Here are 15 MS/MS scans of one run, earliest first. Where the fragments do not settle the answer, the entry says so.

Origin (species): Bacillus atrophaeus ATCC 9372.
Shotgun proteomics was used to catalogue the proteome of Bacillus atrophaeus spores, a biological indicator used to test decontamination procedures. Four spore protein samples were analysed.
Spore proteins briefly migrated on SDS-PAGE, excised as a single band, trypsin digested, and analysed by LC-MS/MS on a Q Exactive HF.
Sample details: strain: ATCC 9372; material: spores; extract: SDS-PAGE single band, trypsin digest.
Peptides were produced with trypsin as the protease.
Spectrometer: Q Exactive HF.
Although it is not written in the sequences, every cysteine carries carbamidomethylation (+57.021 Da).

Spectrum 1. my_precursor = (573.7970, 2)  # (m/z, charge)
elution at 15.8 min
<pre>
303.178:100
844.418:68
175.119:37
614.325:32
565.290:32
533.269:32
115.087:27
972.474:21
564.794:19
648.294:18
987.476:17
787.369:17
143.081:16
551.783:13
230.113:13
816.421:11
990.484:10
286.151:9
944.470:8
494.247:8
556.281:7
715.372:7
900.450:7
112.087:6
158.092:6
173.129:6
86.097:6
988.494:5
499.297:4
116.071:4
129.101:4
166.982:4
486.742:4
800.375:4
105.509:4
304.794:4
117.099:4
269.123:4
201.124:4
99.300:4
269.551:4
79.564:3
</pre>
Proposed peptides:
#1 AASLRDTEQR | 0.99
Error: +0.5 ppm
From protein: ClpC (BATR1942_19040, A0ABN3ZFB9)
Organism: Bacillus atrophaeus
Order not shown by the fragments: L4-R5
Annotation: 86.097 -> imm. L/I, 112.087 -> imm. R-NH3, 115.087 -> a(2), 143.081 -> b(2), 158.092 -> y(1)-NH3, 173.129 -> SL-CO internal, 175.119 -> y(1), 201.124 -> SL internal, 230.113 -> b(3), 286.151 -> y(2)-NH3, 303.178 -> y(2), 486.742 -> b(9)++, 494.247 -> y(8)-NH3++, 499.297 -> b(5), 533.269 -> y(4), 564.794 -> parent-H2O++, 614.325 -> b(6), 648.294 -> y(5), 715.372 -> b(7), 787.369 -> y(6)-NH3, 816.421 -> a(8), 844.418 -> b(8), 900.450 -> y(7)-NH3, 972.474 -> b(9), 987.476 -> y(8)-NH3

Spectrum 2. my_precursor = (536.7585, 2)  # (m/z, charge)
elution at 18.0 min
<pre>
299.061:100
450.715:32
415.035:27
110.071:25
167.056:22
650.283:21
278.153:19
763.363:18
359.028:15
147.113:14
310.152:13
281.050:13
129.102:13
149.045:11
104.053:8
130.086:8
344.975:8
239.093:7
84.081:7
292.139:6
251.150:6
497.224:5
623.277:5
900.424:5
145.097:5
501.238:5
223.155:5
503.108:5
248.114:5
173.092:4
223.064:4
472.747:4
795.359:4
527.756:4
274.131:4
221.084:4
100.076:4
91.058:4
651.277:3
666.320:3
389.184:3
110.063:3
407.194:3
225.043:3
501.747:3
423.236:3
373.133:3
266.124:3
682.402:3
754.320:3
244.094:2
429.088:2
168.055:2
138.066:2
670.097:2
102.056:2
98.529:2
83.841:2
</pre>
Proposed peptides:
#1 ATHINEEMK | 0.99
Error: +0.5 ppm
From protein: NADP-dependent malic enzyme (Conversion of malate into pyruvate) (BATR1942_12395, A0ABN3ZC88)
Organism: Bacillus atrophaeus
Order not shown by the fragments: N5-E6
Annotation: 84.081 -> imm. K-NH3, 102.056 -> imm. E, 104.053 -> imm. M, 110.071 -> imm. H, 129.102 -> y(1)-H2O, 130.086 -> y(1)-NH3, 145.097 -> a(2), 147.113 -> y(1), 173.092 -> b(2), 278.153 -> y(2), 292.139 -> b(3)-H2O, 310.152 -> b(3), 373.133 -> NEE internal, 389.184 -> y(3)-H2O, 407.194 -> y(3), 423.236 -> b(4), 450.715 -> y(7)++, 501.238 -> y(8)++, 527.756 -> parent-H2O++, 650.283 -> y(5), 666.320 -> b(6), 763.363 -> y(6), 795.359 -> b(7), 900.424 -> y(7)

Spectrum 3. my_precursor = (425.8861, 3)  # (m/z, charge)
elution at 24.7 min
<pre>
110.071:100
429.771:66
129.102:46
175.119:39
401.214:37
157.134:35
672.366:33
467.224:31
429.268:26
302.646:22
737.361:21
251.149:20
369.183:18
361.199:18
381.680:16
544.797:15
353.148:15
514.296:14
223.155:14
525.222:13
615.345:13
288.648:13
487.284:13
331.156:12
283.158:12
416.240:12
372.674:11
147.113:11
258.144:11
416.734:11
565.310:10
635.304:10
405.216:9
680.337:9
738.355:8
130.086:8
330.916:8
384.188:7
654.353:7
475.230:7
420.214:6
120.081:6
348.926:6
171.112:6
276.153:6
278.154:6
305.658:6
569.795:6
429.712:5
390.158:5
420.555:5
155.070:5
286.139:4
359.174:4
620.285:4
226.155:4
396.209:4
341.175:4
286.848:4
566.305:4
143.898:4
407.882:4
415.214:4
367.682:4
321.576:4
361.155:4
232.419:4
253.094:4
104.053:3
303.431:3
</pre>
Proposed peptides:
#1 HLTDHGTLPER | 0.99
Error: -0.2 ppm
From protein: ATP-dependent zinc metalloprotease FtsH (ftsH, A0ABN3ZFS3)
Organism: Bacillus atrophaeus
Order not shown by the fragments: T3-D4, P9-E10
Annotation: 110.071 -> imm. H, 175.119 -> y(1), 223.155 -> a(2), 251.149 -> b(2), 253.094 -> DH internal, 302.646 -> b(5)++, 331.156 -> b(6)++, 372.674 -> b(7)-H2O++, 381.680 -> b(7)++, 384.188 -> y(3)-NH3, 396.209 -> y(7)-H2O++, 401.214 -> y(3), 405.216 -> y(7)++, 420.214 -> parent-NH3+++, 467.224 -> b(4), 514.296 -> y(4), 569.795 -> y(10)++, 615.345 -> y(5), 654.353 -> y(6)-H2O, 672.366 -> y(6)

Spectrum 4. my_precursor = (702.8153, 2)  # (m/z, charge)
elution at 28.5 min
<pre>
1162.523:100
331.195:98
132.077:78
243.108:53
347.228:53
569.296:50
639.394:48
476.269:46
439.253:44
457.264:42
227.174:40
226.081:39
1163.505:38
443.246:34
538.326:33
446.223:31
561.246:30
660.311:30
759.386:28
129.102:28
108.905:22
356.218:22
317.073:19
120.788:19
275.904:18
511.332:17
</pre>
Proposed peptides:
#1 NQGGDSSVVDDPSK | 0.90
Error: -0.3 ppm
From protein: Pyrimidine-nucleoside phosphorylase (BATR1942_17740, A0ABM5M2R0)
Organism: Bacillus atrophaeus
Order not shown by the fragments: N1-Q2, G3-S7, P12-K14
Annotation: 129.102 -> y(1)-H2O, 226.081 -> b(2)-NH3, 243.108 -> b(2), 331.195 -> y(3), 446.223 -> y(4), 561.246 -> y(5), 660.311 -> y(6), 759.386 -> y(7), 1162.523 -> y(12)

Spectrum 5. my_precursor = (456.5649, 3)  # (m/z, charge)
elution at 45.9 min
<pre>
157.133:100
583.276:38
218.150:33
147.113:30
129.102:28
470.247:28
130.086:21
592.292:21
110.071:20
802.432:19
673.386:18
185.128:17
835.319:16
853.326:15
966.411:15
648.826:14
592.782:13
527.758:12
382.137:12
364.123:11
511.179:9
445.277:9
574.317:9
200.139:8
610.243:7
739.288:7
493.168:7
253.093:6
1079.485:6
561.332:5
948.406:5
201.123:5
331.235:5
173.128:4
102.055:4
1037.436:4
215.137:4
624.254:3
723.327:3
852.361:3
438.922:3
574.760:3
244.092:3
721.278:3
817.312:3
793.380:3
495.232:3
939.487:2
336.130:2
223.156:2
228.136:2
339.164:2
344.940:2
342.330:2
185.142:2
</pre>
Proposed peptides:
#1 ALEDHEVENIAK | 0.99
Error: +0.0 ppm
From protein: NADH-dependent flavin oxidoreductase (BATR1942_10410, A0ABN3ZAP5)
Organism: Bacillus atrophaeus
Order not shown by the fragments: none
Annotation: 102.055 -> imm. E, 110.071 -> imm. H, 129.102 -> y(1)-H2O, 130.086 -> y(1)-NH3, 147.113 -> y(1), 157.133 -> a(2), 185.128 -> b(2), 200.139 -> y(2)-H2O, 201.123 -> y(2)-NH3, 218.150 -> y(2), 228.136 -> NI internal, 244.092 -> EN internal, 253.093 -> DH internal, 331.235 -> y(3), 364.123 -> EDH-H2O internal, 382.137 -> EDH internal, 445.277 -> y(4), 470.247 -> y(8)++, 511.179 -> EDHE internal, 527.758 -> y(9)++, 574.317 -> y(5), 583.276 -> y(10)-H2O++, 592.292 -> y(10)++, 648.826 -> y(11)++, 673.386 -> y(6), 802.432 -> y(7), 939.487 -> y(8), 1037.436 -> b(9)

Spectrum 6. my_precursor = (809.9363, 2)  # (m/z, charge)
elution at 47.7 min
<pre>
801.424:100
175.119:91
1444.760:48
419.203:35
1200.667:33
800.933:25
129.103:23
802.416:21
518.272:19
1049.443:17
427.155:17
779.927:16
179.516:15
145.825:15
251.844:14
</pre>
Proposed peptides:
#1 RFDVIANQVGKTDR | 0.60
Annotation: 175.119 -> y(1), 419.203 -> b(3), 518.272 -> b(4), 800.933 -> parent-H2O++, 801.424 -> parent-NH3++, 1200.667 -> y(11), 1444.760 -> b(13)

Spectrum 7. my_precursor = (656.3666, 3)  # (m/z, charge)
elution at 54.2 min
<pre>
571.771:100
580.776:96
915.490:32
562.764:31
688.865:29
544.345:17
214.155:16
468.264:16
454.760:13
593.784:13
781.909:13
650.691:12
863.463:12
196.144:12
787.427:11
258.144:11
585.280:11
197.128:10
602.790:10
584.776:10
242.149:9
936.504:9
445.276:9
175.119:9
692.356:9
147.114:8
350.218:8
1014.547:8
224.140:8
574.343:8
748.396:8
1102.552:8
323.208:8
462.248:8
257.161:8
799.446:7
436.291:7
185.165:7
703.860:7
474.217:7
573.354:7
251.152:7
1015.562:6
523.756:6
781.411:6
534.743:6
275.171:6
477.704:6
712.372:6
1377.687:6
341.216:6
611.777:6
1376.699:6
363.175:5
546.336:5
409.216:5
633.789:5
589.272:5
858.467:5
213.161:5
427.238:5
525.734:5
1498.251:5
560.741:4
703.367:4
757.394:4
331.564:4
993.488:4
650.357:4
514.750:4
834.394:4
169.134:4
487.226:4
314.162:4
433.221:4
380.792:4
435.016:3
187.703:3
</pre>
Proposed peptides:
#1 QIVLHPGAHVGAGADVGIQK | 0.99
Error: +1.6 ppm
From protein: Probable endonuclease 4 (nfo, A0ABM5LYV3)
Organism: Bacillus atrophaeus
Order not shown by the fragments: Q1-I2, P6-H9, G13-D15, G17-I18
Annotation: 147.114 -> y(1), 214.155 -> a(2), 224.140 -> b(2)-H2O, 242.149 -> b(2), 257.161 -> y(2)-H2O, 258.144 -> y(2)-NH3, 275.171 -> y(2), 323.208 -> b(3)-H2O, 341.216 -> b(3), 350.218 -> VLH internal, 363.175 -> HPGA internal, 436.291 -> b(4)-H2O, 445.276 -> y(4), 462.248 -> PGAHV internal, 468.264 -> b(9)-H2O++, 544.345 -> y(5), 573.354 -> b(5)-H2O, 650.357 -> parent-H2O+++, 650.691 -> parent-NH3+++, 688.865 -> y(15)++, 703.367 -> b(15)-H2O++, 703.860 -> b(15)-NH3++, 712.372 -> b(15)++, 748.396 -> y(16)-H2O++, 757.394 -> y(16)++, 781.411 -> b(17)-H2O++, 781.909 -> b(17)-NH3++, 787.427 -> y(8), 799.446 -> b(8)-NH3, 858.467 -> y(9), 863.463 -> y(18)++, 915.490 -> y(10), 936.504 -> b(9)-NH3, 1014.547 -> y(11)

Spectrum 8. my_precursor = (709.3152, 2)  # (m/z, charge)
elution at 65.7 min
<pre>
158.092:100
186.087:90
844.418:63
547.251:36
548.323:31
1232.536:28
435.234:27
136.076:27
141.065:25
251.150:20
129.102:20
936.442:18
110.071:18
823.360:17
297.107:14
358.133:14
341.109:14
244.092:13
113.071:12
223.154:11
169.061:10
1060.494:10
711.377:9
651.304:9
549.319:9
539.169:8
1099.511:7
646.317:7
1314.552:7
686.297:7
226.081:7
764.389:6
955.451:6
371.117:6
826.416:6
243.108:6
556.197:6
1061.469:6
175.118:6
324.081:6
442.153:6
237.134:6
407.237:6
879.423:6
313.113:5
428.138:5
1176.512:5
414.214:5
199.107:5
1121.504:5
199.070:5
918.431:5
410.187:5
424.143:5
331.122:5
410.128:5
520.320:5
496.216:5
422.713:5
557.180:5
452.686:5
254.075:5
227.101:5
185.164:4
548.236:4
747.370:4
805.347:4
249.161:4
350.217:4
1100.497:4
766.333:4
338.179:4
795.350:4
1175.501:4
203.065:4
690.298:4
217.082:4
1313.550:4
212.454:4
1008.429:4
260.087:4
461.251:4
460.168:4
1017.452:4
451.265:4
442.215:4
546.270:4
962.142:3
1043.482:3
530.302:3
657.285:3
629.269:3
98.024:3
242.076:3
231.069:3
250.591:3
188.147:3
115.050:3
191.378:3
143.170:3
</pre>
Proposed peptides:
#1 NAGDSEPTVHIYD | 0.99
Error: +0.1 ppm
From protein: Lipoprotein (BATR1942_00845, A0ABM5LTH2)
Organism: Bacillus atrophaeus
Order not shown by the fragments: N1-A2, S5-E6, Y12-D13
Annotation: 110.071 -> imm. H, 136.076 -> imm. Y, 158.092 -> a(2), 169.061 -> b(2)-NH3, 186.087 -> b(2), 199.070 -> SE-H2O internal, 199.107 -> PT internal, 203.065 -> DS internal, 217.082 -> SE internal, 223.154 -> HI-CO internal, 226.081 -> b(3)-NH3, 227.101 -> EP internal, 237.134 -> VH internal, 242.076 -> GDS-H2O internal, 243.108 -> b(3), 244.092 -> AGD internal, 251.150 -> HI internal, 260.087 -> GDS internal, 297.107 -> y(2), 331.122 -> AGDS internal, 338.179 -> TVH internal, 341.109 -> b(4)-NH3, 350.217 -> VHI internal, 358.133 -> b(4), 410.187 -> y(3), 414.214 -> HIY internal, 422.713 -> y(7)++, 428.138 -> b(5)-NH3, 435.234 -> PTVH internal, 451.265 -> TVHI internal, 496.216 -> b(10)-NH3++, 547.251 -> y(4), 556.197 -> b(6)-H2O, 557.180 -> b(6)-NH3, 646.317 -> y(5), 711.377 -> PTVHIY internal, 747.370 -> y(6), 826.416 -> y(7)-H2O, 844.418 -> y(7), 955.451 -> y(8)-H2O, 1008.429 -> b(10), 1060.494 -> y(9), 1121.504 -> b(11), 1175.501 -> y(10), 1176.512 -> y(10) M+1, 1232.536 -> y(11)

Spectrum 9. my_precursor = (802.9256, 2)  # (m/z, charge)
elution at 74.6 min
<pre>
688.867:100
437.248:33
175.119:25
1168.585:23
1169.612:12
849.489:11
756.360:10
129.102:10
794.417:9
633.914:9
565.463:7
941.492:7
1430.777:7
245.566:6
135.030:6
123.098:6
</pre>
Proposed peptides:
#1 IDAANRDLALDYVR | 0.90
Error: +3.0 ppm
From protein: DUF2278 family protein (BATR1942_13790, A0ABM5M0W9)
Organism: Bacillus atrophaeus
Order not shown by the fragments: I1-D2, A3-D7, L8-D11, Y12-V13
Annotation: 175.119 -> y(1), 437.248 -> y(3), 688.867 -> y(12)++, 756.360 -> b(7), 794.417 -> parent-NH3++, 849.489 -> y(7), 1168.585 -> b(11)

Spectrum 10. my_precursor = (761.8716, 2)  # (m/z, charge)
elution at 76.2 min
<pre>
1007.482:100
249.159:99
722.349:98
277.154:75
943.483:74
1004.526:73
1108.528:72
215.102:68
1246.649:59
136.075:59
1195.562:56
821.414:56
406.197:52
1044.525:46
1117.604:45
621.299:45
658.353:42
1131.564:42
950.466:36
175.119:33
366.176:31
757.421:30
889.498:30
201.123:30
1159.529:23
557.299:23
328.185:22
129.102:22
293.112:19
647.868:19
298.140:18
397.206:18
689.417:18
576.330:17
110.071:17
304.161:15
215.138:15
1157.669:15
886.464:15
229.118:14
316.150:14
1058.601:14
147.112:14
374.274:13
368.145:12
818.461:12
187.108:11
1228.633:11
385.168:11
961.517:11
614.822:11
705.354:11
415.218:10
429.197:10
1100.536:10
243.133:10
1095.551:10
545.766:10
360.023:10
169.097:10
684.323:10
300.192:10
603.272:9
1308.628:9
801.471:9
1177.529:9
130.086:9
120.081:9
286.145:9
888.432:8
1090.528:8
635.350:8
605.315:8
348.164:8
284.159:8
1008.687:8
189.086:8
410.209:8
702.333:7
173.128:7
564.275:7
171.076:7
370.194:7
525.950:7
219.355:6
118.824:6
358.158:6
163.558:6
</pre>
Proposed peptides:
#1 VDLSTGEVTGM(ox)IER | 0.99
Error: -3.8 ppm
From protein: Factor interacting with DNA helicase PcrA (BATR1942_16680, A0ABN3ZF98)
Organism: Bacillus atrophaeus
Order not shown by the fragments: V1-D2, M11-I12
Annotation: 175.119 -> y(1), 187.108 -> a(2), 215.102 -> b(2), 298.140 -> DLS-H2O internal, 300.192 -> a(3), 304.161 -> y(2), 316.150 -> DLS internal, 328.185 -> b(3), 397.206 -> b(4)-H2O, 415.218 -> b(4), 545.766 -> y(10)-H2O++, 557.299 -> y(5)-CH4SO, 564.275 -> y(4), 621.299 -> y(5), 658.353 -> y(6)-CH4SO, 684.323 -> b(7)-H2O, 702.333 -> b(7), 722.349 -> y(6), 757.421 -> y(7)-CH4SO, 821.414 -> y(7), 886.464 -> y(8)-CH4SO, 943.483 -> y(9)-CH4SO, 950.466 -> y(8), 1007.482 -> y(9), 1044.525 -> y(10)-CH4SO, 1090.528 -> y(10)-H2O, 1108.528 -> y(10), 1131.564 -> y(11)-CH4SO, 1195.562 -> y(11), 1308.628 -> y(12)
Looks chimeric with: LYEIDAELSDKVK (2+), giving 147.112 -> y(1), 277.154 -> b(2), 374.274 -> y(3), 406.197 -> b(3), 576.330 -> y(5), 689.417 -> y(6), 818.461 -> y(7), 889.498 -> y(8), 1004.526 -> y(9), 1117.604 -> y(10), 1246.649 -> y(11)

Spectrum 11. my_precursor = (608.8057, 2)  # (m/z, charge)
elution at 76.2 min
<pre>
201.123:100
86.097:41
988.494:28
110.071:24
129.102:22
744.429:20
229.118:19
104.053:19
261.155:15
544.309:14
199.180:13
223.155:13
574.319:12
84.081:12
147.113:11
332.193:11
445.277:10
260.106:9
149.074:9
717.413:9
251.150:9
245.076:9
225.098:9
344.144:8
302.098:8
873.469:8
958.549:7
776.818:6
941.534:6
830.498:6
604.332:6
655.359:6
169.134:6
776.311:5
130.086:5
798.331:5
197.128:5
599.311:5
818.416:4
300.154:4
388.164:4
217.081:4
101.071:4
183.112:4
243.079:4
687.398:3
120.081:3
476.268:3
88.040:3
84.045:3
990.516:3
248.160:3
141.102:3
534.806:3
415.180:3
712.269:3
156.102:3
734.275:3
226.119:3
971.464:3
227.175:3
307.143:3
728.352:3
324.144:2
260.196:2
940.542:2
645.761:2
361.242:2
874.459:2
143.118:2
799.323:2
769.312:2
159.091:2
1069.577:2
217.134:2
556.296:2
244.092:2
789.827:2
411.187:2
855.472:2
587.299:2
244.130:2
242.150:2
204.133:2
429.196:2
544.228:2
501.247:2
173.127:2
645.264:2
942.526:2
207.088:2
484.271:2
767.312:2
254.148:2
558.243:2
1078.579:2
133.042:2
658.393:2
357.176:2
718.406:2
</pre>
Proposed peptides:
#1 DIDEGIELANK | 0.99
Error: -1.2 ppm
From protein: Malonate-semialdehyde dehydrogenase (iolA, A0ABN3Z6U2)
Organism: Bacillus atrophaeus
Order not shown by the fragments: D1-I2
Annotation: 84.045 -> imm. E-H2O, 84.081 -> imm. K-NH3, 86.097 -> imm. L/I, 88.040 -> a(1), 129.102 -> y(1)-H2O, 130.086 -> y(1)-NH3, 147.113 -> y(1), 201.123 -> a(2), 217.081 -> DE-CO internal, 229.118 -> b(2), 244.130 -> y(2)-NH3, 245.076 -> DE internal, 261.155 -> y(2), 300.154 -> EGI internal, 302.098 -> DEG internal, 332.193 -> y(3), 344.144 -> b(3), 415.180 -> IDEG internal, 429.196 -> EGIE internal, 445.277 -> y(4), 574.319 -> y(5), 687.398 -> y(6), 744.429 -> y(7), 873.469 -> y(8), 971.464 -> y(9)-NH3, 988.494 -> y(9)
Looks chimeric with: MQQLIQDITK (2+), giving 248.160 -> y(2), 260.106 -> b(2), 361.242 -> y(3), 388.164 -> b(3), 476.268 -> y(4), 501.247 -> b(4), 604.332 -> y(5), 717.413 -> y(6), 830.498 -> y(7)

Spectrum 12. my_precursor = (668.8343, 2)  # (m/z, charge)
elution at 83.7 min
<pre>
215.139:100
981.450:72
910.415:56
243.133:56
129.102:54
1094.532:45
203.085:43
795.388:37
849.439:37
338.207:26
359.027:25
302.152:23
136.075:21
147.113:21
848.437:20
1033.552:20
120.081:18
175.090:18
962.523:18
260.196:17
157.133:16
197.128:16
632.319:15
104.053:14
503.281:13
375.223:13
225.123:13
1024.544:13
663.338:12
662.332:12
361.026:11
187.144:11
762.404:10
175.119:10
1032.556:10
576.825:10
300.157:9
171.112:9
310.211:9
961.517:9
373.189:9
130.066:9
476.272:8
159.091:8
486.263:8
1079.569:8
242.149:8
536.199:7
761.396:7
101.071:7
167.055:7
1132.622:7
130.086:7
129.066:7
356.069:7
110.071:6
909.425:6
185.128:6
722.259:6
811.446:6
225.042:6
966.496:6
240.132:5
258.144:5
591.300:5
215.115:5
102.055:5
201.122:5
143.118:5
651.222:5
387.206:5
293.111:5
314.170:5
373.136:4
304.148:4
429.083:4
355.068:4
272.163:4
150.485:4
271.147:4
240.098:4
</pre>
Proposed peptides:
#1 EIIADYEQDLK | 0.99
Error: -1.3 ppm
From protein: Iron hydroxamate-binding lipoprotein (BATR1942_19455, A0ABM5M3R6)
Organism: Bacillus atrophaeus
Order not shown by the fragments: E1-I2
Annotation: 101.071 -> imm. Q, 102.055 -> a(1), 129.102 -> y(1)-H2O, 130.086 -> y(1)-NH3, 136.075 -> imm. Y, 147.113 -> y(1), 157.133 -> IA-CO internal, 185.128 -> IA internal, 215.139 -> a(2), 225.123 -> b(2)-H2O, 243.133 -> b(2), 260.196 -> y(2), 293.111 -> YE internal, 300.157 -> IAD internal, 338.207 -> b(3)-H2O, 373.136 -> EQD internal, 375.223 -> y(3), 503.281 -> y(4), 536.199 -> DYEQ internal, 632.319 -> y(5), 795.388 -> y(6), 910.415 -> y(7), 981.450 -> y(8), 1094.532 -> y(9)
Looks chimeric with: MAVALSVADTVEK (2+), giving 203.085 -> b(2), 302.152 -> b(3), 373.189 -> b(4), 476.272 -> y(4), 591.300 -> y(5), 662.332 -> y(6), 848.437 -> y(8), 961.517 -> y(9), 1032.556 -> y(10)

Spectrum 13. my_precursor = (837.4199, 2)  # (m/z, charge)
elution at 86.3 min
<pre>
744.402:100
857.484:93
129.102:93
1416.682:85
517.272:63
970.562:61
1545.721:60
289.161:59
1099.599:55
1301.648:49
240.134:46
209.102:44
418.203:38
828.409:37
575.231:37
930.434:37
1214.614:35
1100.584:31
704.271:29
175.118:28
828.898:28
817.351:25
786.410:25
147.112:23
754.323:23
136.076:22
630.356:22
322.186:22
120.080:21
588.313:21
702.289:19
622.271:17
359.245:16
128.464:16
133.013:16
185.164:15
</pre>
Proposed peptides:
#1 KEDSDELINIVENR | 0.99
Error: -0.9 ppm
From protein: Stage V sporulation protein AF (BATR1942_09970, A0ABM5LYJ0)
Organism: Bacillus atrophaeus
Order not shown by the fragments: none
Annotation: 175.118 -> y(1), 240.134 -> b(2)-H2O, 289.161 -> y(2), 418.203 -> y(3), 517.272 -> y(4), 575.231 -> b(5), 630.356 -> y(5), 704.271 -> b(6), 744.402 -> y(6), 817.351 -> b(7), 828.409 -> parent-H2O++, 828.898 -> parent-NH3++, 857.484 -> y(7), 930.434 -> b(8), 970.562 -> y(8), 1099.599 -> y(9), 1214.614 -> y(10), 1301.648 -> y(11), 1416.682 -> y(12), 1545.721 -> y(13)

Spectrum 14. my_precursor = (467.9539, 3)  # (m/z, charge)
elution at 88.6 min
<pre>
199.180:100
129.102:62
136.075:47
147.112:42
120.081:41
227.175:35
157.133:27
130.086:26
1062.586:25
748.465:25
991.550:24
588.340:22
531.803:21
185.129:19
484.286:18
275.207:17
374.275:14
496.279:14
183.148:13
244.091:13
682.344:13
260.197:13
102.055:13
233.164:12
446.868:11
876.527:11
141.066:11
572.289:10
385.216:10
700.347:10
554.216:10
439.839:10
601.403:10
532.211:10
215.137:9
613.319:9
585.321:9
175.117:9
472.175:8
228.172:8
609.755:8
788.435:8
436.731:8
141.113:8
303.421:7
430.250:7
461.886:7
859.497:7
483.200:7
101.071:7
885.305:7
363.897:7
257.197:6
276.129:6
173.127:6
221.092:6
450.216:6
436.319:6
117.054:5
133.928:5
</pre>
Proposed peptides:
#1 LLLGQLQTAGLFK | 0.90
Error: +0.5 ppm
From protein: Polyketide synthase (BATR1942_06405, A0ABM5LX40)
Organism: Bacillus atrophaeus
Order not shown by the fragments: G4-F12
Annotation: 101.071 -> imm. Q, 120.081 -> imm. F, 129.102 -> y(1)-H2O, 130.086 -> y(1)-NH3, 147.112 -> y(1), 199.180 -> a(2), 227.175 -> b(2), 430.250 -> y(8)-H2O++, 531.803 -> y(10)++, 588.340 -> y(11)++, 748.465 -> b(7)-H2O, 859.497 -> y(8)-H2O, 1062.586 -> y(10)

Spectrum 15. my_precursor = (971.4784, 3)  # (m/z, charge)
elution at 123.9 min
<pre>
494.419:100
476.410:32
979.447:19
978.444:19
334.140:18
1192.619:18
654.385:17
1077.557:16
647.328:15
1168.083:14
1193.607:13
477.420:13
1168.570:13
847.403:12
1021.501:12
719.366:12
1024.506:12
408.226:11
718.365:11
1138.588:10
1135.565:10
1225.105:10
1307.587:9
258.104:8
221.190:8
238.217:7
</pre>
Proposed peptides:
#1 ADFMLMVLRPTMEELNEIELEFNK | 0.90
Error: -1.2 ppm
From protein: Coproheme decarboxylase (chdC, A0ABN3ZEB8)
Organism: Bacillus atrophaeus
Order not shown by the fragments: A1-F3, M4-L5, M6-R9, P10-L15, N16-E21, F22-K24
Annotation: 334.140 -> b(3), 408.226 -> y(3), 1077.557 -> b(9), 1135.565 -> y(9), 1168.083 -> y(19)++